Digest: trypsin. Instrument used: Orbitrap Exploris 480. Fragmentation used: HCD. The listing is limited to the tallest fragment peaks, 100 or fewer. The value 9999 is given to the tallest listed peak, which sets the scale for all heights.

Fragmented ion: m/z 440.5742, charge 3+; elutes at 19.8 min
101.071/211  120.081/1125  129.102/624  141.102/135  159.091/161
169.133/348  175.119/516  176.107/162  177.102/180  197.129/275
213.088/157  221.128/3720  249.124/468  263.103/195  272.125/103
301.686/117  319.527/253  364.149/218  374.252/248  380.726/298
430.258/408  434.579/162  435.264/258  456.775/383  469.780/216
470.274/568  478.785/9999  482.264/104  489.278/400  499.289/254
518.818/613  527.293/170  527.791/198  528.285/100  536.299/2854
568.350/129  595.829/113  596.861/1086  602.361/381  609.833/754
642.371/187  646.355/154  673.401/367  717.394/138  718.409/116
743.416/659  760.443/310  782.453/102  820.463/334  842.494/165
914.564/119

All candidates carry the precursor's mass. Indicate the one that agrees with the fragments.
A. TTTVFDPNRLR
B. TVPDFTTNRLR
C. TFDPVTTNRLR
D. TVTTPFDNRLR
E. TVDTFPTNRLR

C. A count of matched b and y ions gives 2 for A, 4 for B, 9 for C, 2 for D and 2 for E.

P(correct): 99%
Interpreted peaks:
120.081	imm. F
169.133	internal PV-CO
175.119	y1
197.129	internal PV
213.088	internal DP
221.128	a2
249.124	b2
263.103	internal FD
319.527	y8+++
364.149	b3
380.726	y6++
430.258	y7++
469.780	y8-H2O++
470.274	y8-NH3++
478.785	y8++
527.293	y9-H2O++
527.791	y9-NH3++
536.299	y9++
609.833	y10++
642.371	y5-NH3
743.416	y6-NH3
760.443	y6